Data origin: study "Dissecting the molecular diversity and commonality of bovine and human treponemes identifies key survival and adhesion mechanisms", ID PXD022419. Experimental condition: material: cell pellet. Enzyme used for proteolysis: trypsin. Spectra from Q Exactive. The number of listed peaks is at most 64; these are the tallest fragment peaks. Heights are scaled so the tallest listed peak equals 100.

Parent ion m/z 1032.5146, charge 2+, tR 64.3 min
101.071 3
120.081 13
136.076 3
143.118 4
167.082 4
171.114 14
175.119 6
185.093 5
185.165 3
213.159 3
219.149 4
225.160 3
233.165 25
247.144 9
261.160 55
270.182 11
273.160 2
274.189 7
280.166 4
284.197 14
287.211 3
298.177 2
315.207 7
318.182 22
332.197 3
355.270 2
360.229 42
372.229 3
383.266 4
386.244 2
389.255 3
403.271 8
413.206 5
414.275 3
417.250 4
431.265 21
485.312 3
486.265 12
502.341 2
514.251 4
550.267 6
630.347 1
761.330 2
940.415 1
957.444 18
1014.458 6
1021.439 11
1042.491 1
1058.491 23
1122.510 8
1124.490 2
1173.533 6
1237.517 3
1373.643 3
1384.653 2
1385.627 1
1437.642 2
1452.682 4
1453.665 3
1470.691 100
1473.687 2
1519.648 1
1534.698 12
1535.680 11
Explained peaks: 175.12 is y1, 274.19 is y2, 550.27 is y4, 1021.44 is y8, 1122.51 is y9, 1237.52 is y10, 1437.64 is y12, 1534.70 is y13, 261.16 is b2, 360.23 is b3, 431.27 is b4, 486.27 is y4-CH4SO, 761.33 is y6-CH4SO, 957.44 is y8-CH4SO, 1058.49 is y9-CH4SO, 1373.64 is y12-CH4SO, 1470.69 is y13-CH4SO, 233.17 is a2, 403.27 is a4, 270.18 is internal-VAV, 280.17 is internal-PSL-H2O, 298.18 is internal-PSL, 318.18 is internal-FVA, 413.21 is internal-PSLD, 417.25 is internal-FVAV, 514.25 is internal-PSLDT, 120.08 is immonium F
Candidates:
1. LFVAVPSLDTPVC[Carbamidomethyl]DM[Oxidation]EVR (0.99)
Formula: C90H146N22O29S2 | Calculated mass: 2063.0067 Da | Error: +3.8 ppm | Matched intensity: 75% | Cleavages seen: 11 of 17 | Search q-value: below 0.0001 | Order not shown by the fragments: L1-F2, S7-L8, P11-D14, M15-E16